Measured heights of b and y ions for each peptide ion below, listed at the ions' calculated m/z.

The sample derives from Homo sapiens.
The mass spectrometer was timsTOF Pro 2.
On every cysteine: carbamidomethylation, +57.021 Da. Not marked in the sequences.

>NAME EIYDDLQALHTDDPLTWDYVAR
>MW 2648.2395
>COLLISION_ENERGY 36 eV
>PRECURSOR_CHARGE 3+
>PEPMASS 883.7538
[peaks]
m/z 246.156 (I 32) y2
m/z 405.201 (I 42) y6²⁺
m/z 455.725 (I 44) y7²⁺
m/z 508.288 (I 26) y4
m/z 521.224 (I 20) b4
m/z 560.793 (I 51) y9²⁺
m/z 618.306 (I 36) y10²⁺
m/z 623.315 (I 54) y5
m/z 749.335 (I 19) b6
m/z 765.341 (I 34) b13²⁺
m/z 794.873 (I 24) y13²⁺
m/z 809.394 (I 40) y6
m/z 813.868 (I 34) b14²⁺
m/z 851.415 (I 14) y14²⁺
m/z 877.394 (I 14) b7
m/z 886.934 (I 26) y15²⁺
m/z 910.442 (I 44) y7
m/z 920.934 (I 34) b16²⁺
m/z 948.431 (I 23) b8
m/z 950.963 (I 97) y16²⁺
m/z 1007.505 (I 36) y17²⁺
m/z 1023.526 (I 9) y8
m/z 1061.515 (I 6) b9
m/z 1065.019 (I 33) y18²⁺
m/z 1071.487 (I 19) b18²⁺
m/z 1120.579 (I 51) y9
m/z 1122.532 (I 45) y19²⁺
m/z 1198.574 (I 13) b10
m/z 1204.064 (I 100) y20²⁺
m/z 1235.605 (I 6) y10
m/z 1350.632 (I 11) y11
m/z 1451.680 (I 16) y12

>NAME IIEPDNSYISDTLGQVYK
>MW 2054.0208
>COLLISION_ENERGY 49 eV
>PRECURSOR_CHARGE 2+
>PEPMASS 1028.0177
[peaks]
m/z 356.218 (I 39) b3
m/z 409.245 (I 56) y3
m/z 453.271 (I 73) b4
m/z 537.303 (I 34) y4
m/z 594.325 (I 73) y5
m/z 682.341 (I 44) b6
m/z 707.409 (I 26) y6
m/z 769.373 (I 31) b7
m/z 808.456 (I 9) y7
m/z 923.483 (I 27) y8
m/z 932.436 (I 33) b8
m/z 1010.515 (I 100) y9
m/z 1045.520 (I 25) b9
m/z 1123.599 (I 37) y10
m/z 1132.552 (I 27) b10
m/z 1286.663 (I 18) y11
m/z 1348.627 (I 52) b12
m/z 1373.695 (I 40) y12
m/z 1461.711 (I 22) b13
m/z 1487.738 (I 15) y13

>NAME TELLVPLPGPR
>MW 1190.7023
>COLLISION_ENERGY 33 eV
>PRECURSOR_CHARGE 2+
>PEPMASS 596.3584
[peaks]
m/z 231.098 (I 19) b2
m/z 344.182 (I 32) b3
m/z 426.246 (I 21) y4
m/z 457.266 (I 15) b4
m/z 636.383 (I 100) y6
m/z 735.451 (I 42) y7
m/z 766.471 (I 11) b7
m/z 848.535 (I 27) y8
m/z 961.619 (I 20) y9

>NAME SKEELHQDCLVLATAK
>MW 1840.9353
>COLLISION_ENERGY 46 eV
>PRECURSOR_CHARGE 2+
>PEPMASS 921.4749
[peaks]
m/z 319.198 (I 68) y3
m/z 345.177 (I 38) b3
m/z 390.235 (I 25) y4
m/z 474.219 (I 11) b4
m/z 503.319 (I 49) y5
m/z 587.304 (I 31) b5
m/z 602.387 (I 18) y6
m/z 724.362 (I 34) b6
m/z 852.421 (I 34) b7
m/z 875.502 (I 33) y8
m/z 967.448 (I 31) b8
m/z 990.529 (I 100) y9
m/z 1118.587 (I 45) y10
m/z 1127.479 (I 35) b9
m/z 1240.563 (I 21) b10
m/z 1255.646 (I 27) y11
m/z 1339.631 (I 23) b11
m/z 1523.752 (I 36) b13
m/z 1626.816 (I 38) y14